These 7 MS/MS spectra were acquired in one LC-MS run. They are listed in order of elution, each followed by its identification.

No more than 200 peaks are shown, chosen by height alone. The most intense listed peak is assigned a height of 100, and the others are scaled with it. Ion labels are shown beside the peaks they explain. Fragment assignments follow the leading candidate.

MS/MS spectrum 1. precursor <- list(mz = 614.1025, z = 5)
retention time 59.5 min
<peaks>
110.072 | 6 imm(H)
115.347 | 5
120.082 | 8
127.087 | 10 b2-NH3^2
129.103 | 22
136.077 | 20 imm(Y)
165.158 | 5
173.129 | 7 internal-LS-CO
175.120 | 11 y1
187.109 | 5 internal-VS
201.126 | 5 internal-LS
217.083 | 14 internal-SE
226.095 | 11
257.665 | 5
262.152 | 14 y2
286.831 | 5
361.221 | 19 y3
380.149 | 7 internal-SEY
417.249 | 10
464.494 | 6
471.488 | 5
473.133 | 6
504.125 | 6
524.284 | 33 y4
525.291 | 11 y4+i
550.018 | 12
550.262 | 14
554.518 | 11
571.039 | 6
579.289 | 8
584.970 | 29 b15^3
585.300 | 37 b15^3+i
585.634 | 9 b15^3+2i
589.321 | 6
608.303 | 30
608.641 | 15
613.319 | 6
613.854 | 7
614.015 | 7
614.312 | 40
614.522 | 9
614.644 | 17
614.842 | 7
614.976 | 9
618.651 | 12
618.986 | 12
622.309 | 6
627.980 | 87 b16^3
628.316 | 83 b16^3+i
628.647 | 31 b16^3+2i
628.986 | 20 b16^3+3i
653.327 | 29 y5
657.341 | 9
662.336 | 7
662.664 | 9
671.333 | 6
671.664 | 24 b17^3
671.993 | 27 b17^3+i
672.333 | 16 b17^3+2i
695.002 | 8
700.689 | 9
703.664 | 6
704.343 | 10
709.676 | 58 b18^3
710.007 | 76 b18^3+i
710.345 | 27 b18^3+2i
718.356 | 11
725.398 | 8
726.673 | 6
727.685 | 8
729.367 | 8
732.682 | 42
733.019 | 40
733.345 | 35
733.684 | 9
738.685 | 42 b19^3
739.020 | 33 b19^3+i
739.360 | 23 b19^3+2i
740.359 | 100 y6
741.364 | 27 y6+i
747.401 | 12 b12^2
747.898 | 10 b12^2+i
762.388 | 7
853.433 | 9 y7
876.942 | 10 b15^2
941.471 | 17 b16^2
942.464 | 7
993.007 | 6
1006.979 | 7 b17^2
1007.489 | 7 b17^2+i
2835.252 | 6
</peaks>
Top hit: RLSELLRYHTSHSGDEMNSLSEYVSR
Match confidence: fairly confident, 90%
Molecular formula: C129H204N40O45S; Calculated monoisotopic mass: 3065.4625 Da; Share of listed intensity explained: 63%; Cleavages seen: 12 of 25; Order not shown by the fragments: R1-H12, S13-D15

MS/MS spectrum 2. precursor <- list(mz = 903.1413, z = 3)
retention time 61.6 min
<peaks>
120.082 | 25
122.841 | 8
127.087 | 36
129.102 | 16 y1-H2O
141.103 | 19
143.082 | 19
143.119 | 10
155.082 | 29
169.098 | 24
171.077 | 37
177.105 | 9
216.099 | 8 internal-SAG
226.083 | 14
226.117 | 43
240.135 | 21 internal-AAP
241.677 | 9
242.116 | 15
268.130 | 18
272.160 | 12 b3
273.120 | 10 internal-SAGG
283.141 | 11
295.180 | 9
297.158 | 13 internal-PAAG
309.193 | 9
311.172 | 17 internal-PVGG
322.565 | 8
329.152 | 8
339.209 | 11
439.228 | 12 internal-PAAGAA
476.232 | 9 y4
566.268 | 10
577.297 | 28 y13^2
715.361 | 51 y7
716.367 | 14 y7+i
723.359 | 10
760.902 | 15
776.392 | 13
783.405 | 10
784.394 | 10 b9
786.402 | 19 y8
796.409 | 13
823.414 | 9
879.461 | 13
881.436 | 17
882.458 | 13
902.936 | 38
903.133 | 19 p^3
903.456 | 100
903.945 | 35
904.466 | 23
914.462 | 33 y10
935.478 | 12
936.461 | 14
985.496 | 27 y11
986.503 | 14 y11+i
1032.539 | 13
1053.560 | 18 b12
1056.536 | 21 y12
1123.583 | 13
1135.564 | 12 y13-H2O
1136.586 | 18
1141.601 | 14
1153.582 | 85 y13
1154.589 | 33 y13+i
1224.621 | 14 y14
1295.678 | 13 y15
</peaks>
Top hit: LASMPVGGAVAVSAGGSAAPAAGAAPAAAEEK
Match confidence: fairly confident, 90%
Molecular formula: C115H191N33O40S; Calculated monoisotopic mass: 2706.3647 Da; Share of listed intensity explained: 41%; Cleavages seen: 12 of 31; Species: Pogona vitticeps; Order not shown by the fragments: L1-S3, M4-A9, V10-V12, S13-S17, G23-A24, P26-A28, A29-K32

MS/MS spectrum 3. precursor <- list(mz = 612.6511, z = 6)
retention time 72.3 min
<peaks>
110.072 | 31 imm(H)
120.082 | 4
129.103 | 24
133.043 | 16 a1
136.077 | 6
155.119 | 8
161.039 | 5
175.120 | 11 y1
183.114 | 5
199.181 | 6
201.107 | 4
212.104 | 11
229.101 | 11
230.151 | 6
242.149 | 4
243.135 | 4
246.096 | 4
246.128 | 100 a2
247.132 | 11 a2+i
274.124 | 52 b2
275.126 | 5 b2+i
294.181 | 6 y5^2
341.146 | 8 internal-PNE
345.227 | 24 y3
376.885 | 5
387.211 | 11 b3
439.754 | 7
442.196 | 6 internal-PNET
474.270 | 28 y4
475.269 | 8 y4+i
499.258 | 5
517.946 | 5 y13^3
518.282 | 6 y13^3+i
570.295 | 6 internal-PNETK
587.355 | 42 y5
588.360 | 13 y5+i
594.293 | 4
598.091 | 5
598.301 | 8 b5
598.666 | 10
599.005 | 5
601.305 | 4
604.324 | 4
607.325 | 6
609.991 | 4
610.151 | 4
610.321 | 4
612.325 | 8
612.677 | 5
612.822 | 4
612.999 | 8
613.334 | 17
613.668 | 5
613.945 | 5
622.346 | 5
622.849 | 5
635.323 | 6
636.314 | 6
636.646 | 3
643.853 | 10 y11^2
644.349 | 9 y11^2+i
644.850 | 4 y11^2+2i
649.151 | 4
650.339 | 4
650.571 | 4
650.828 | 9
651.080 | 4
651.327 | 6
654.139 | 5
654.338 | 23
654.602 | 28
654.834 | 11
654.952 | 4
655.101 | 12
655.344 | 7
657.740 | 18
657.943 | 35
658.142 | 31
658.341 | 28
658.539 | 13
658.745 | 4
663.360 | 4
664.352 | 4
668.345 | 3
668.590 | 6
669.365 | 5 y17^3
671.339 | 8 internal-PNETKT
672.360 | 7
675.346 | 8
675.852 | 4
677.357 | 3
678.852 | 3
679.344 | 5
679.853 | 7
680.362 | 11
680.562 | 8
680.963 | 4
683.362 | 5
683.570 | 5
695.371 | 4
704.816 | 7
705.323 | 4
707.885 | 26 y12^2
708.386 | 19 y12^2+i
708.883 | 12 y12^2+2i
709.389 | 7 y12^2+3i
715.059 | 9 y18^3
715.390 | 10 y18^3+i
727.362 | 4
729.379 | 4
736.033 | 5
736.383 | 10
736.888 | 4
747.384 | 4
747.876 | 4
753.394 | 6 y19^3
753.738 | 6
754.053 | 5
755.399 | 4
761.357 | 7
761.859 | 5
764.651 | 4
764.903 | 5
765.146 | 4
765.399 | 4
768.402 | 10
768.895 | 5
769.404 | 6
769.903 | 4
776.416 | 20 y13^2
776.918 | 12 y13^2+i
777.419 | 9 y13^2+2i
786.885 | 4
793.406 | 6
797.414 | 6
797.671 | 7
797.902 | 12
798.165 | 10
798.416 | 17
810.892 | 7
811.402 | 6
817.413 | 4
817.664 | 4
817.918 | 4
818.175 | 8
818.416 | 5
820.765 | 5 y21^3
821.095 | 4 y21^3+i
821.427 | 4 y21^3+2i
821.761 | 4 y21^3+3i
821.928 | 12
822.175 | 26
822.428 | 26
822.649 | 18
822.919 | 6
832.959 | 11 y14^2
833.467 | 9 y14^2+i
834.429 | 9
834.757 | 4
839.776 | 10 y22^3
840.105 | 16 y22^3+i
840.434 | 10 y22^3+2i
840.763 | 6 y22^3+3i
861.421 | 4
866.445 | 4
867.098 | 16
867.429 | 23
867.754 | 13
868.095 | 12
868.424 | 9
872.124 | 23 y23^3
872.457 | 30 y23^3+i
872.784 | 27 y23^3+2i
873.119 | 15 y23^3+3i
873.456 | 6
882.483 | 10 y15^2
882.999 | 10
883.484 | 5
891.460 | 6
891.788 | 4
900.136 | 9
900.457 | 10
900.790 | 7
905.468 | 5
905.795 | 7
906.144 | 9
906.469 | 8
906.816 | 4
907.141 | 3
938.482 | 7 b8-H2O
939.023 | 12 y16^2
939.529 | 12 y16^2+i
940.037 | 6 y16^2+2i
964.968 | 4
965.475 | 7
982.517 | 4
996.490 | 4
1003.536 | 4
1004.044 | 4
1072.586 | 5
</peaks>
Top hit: C[Carbamidomethyl]IIPNETKTPGAMDHELVLHQLRC[Carbamidomethyl]NGVLEGIR
Match confidence: confident, 99%
Molecular formula: C156H260N48O48S3; Calculated monoisotopic mass: 3669.8542 Da; Share of listed intensity explained: 42%; Cleavages seen: 19 of 31; Order not shown by the fragments: C1-I2, P4-N5, E6-T9, A12-M13, L22-V27, G30-I31

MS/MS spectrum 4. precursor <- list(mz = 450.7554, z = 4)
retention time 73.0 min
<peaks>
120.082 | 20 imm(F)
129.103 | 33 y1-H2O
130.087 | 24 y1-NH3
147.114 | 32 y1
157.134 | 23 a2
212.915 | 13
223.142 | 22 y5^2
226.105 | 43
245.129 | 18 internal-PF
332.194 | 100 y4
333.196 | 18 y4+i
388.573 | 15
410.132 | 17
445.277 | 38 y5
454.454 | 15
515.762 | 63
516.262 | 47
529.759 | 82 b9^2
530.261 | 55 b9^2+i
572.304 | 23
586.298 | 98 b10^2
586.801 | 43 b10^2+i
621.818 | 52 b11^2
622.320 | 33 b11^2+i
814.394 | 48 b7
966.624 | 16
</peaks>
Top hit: ALEHPEHPFLAILGGAK
Match confidence: fairly confident, 90%
Molecular formula: C84H130N22O22; Calculated monoisotopic mass: 1798.9730 Da; Share of listed intensity explained: 74%; Cleavages seen: 7 of 16; Species: Pogona vitticeps; Order not shown by the fragments: A1-H7, P8-F9, G14-A16

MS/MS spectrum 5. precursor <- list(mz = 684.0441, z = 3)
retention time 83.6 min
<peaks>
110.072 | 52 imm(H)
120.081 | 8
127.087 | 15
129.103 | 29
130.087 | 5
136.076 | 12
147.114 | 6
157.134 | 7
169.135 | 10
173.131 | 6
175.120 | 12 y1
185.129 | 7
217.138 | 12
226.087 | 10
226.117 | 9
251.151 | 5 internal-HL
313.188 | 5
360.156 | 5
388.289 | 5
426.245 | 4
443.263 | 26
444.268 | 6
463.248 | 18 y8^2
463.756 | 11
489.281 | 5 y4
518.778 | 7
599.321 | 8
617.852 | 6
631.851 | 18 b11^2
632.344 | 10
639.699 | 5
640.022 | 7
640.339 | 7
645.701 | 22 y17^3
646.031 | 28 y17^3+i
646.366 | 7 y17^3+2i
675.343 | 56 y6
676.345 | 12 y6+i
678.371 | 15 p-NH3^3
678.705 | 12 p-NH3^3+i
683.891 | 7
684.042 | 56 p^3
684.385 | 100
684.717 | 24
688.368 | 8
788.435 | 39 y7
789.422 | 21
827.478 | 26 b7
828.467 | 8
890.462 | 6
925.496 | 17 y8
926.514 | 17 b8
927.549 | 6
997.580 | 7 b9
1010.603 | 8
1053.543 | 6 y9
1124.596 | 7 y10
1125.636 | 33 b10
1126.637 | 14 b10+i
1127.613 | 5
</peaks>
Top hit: DTRLVLEVAQHLGENTVR
Match confidence: fairly confident, 90%
Molecular formula: C87H148N28O29; Calculated monoisotopic mass: 2049.0967 Da; Share of listed intensity explained: 52%; Cleavages seen: 9 of 17; Order not shown by the fragments: T2-E7, G13-E14, N15-V17

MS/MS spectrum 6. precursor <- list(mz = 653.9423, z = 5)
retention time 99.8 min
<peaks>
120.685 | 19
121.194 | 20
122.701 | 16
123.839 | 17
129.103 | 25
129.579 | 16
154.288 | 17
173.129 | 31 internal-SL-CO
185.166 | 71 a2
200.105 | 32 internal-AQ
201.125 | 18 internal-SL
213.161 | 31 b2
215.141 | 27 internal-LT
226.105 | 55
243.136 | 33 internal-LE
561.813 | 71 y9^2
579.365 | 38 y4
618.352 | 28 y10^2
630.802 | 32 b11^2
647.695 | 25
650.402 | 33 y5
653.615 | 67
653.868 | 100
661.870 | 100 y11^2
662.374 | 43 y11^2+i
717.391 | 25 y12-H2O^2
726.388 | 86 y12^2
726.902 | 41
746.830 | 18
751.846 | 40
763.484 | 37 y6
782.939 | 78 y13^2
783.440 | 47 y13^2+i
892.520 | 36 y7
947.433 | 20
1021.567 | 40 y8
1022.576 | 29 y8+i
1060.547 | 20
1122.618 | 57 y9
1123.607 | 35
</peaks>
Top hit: VLDDLTMNRSDLEAQLESLTEELAYLKR
Match confidence: fairly confident, 90%
Molecular formula: C140H233N37O50S; Calculated monoisotopic mass: 3264.6548 Da; Share of listed intensity explained: 65%; Cleavages seen: 12 of 27; Species: Pogona vitticeps; Order not shown by the fragments: V1-L2, D3-D11, L12-Q15, Y25-R28

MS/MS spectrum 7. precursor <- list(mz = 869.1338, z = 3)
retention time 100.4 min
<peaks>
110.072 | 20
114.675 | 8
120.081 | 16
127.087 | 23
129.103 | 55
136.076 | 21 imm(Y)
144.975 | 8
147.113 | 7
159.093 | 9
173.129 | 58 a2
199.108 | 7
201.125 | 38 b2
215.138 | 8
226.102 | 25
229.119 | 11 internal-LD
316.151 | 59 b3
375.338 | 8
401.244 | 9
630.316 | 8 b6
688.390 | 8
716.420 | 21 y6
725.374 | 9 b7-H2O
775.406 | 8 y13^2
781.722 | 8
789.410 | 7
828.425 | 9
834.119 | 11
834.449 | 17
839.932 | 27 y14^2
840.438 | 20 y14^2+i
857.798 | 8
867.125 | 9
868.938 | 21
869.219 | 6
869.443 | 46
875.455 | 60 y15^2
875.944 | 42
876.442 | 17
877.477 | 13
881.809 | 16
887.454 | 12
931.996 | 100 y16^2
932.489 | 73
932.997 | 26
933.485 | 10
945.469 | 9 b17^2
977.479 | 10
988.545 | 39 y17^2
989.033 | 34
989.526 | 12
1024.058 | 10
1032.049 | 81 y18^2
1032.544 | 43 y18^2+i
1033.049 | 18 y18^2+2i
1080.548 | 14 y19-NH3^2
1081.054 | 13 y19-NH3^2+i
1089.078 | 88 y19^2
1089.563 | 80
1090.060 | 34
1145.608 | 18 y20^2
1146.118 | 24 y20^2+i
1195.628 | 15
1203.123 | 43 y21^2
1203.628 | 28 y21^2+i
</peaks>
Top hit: SLDLNSIIAEVKAQYEDIANRSR
Match confidence: fairly confident, 90%
Molecular formula: C111H185N33O39; Calculated monoisotopic mass: 2604.3507 Da; Share of listed intensity explained: 53%; Cleavages seen: 10 of 22; Species: Pogona vitticeps; Order not shown by the fragments: S1-L2, V11-D17, I18-R23

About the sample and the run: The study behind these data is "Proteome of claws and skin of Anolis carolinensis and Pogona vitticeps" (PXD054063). The study covers Anolis carolinensis and Pogona vitticeps. The study tests whether genes linked to claws (hair keratin homologs and epidermal differentiation complex genes EDYM1 and EDCCs) are expressed as proteins in lizard claws. Claws or claw-bearing toes and skin of the green anole and bearded dragon were compared by shotgun proteomics. Tissue lysed in urea/thiourea/CHAPSO/DTT at 70 °C, homogenized, reduced, alkylated, SP3 bead cleanup, trypsin/LysC digestion, SPE; nano-LC Ultimate 3000 with Orbitrap Exploris 480 and FAIMS. Sample conditions: material: back skin. Protease used: trypsin. MS instrument: Orbitrap Exploris 480 | fragmentation: HCD.